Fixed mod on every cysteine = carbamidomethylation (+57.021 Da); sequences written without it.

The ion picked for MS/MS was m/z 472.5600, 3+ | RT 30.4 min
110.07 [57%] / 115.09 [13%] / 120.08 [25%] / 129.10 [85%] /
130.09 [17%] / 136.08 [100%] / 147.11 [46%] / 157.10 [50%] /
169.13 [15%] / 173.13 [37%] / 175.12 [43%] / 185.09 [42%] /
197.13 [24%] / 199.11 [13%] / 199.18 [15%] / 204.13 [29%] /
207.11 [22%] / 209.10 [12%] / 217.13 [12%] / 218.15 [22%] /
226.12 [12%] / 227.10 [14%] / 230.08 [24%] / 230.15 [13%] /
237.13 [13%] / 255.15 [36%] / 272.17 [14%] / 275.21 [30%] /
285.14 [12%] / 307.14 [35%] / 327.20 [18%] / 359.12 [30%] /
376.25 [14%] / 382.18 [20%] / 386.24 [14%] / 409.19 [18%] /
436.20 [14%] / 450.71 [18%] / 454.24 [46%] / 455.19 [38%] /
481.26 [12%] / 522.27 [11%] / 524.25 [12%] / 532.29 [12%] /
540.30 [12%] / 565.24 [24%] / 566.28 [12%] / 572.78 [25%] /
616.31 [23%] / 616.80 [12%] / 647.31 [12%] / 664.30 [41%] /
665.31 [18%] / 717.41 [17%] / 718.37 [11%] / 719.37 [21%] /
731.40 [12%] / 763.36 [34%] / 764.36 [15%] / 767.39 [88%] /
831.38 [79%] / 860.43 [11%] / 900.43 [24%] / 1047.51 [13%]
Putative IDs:
1. SPSPFHVVEECK | confident
PTMs: only the fixed ones
Elemental formula: C62H94N16O20S
Intensity explained: 35%
Measured neutral mass: 1414.658 Da
Fragment matches:
110.07 [57%] [Imm-H] / 115.09 [13%] [n/a] / 120.08 [25%] [Imm-F] / 129.10 [85%] [y1-H2O] /
130.09 [17%] [y1-NH3] / 136.08 [100%] [n/a] / 147.11 [46%] [y1] / 157.10 [50%] [a2] /
169.13 [15%] [n/a] / 173.13 [37%] [n/a] / 175.12 [43%] [n/a] / 185.09 [42%] [b2] /
197.13 [24%] [n/a] / 199.11 [13%] [n/a] / 199.18 [15%] [n/a] / 204.13 [29%] [n/a] /
207.11 [22%] [n/a] / 209.10 [12%] [n/a] / 217.13 [12%] [n/a] / 218.15 [22%] [n/a] /
226.12 [12%] [n/a] / 227.10 [14%] [n/a] / 230.08 [24%] [n/a] / 230.15 [13%] [n/a] /
237.13 [13%] [n/a] / 255.15 [36%] [n/a] / 272.17 [14%] [n/a] / 275.21 [30%] [n/a] /
285.14 [12%] [n/a] / 307.14 [35%] [y2] / 327.20 [18%] [n/a] / 359.12 [30%] [n/a] /
376.25 [14%] [n/a] / 382.18 [20%] [y6++] / 386.24 [14%] [n/a] / 409.19 [18%] [n/a] /
436.20 [14%] [n/a] / 450.71 [18%] [y7++] / 454.24 [46%] [n/a] / 455.19 [38%] [n/a] /
481.26 [12%] [internal PFHV] / 522.27 [11%] [n/a] / 524.25 [12%] [y8++] / 532.29 [12%] [n/a] /
540.30 [12%] [n/a] / 565.24 [24%] [y4] / 566.28 [12%] [n/a] / 572.78 [25%] [y9++] /
616.31 [23%] [n/a] / 616.80 [12%] [n/a] / 647.31 [12%] [n/a] / 664.30 [41%] [y5] /
665.31 [18%] [n/a] / 717.41 [17%] [n/a] / 718.37 [11%] [n/a] / 719.37 [21%] [n/a] /
731.40 [12%] [n/a] / 763.36 [34%] [y6] / 764.36 [15%] [n/a] / 767.39 [88%] [n/a] /
831.38 [79%] [n/a] / 860.43 [11%] [n/a] / 900.43 [24%] [y7] / 1047.51 [13%] [y8]

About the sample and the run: Sample details: organism: Paraescarpia echinospica with endosymbiont; material: trophosome; setting: deep-sea cold seep. The protein sample was treated with trypsin for digestion. The mass spectrometer used for acquisition was LTQ Orbitrap.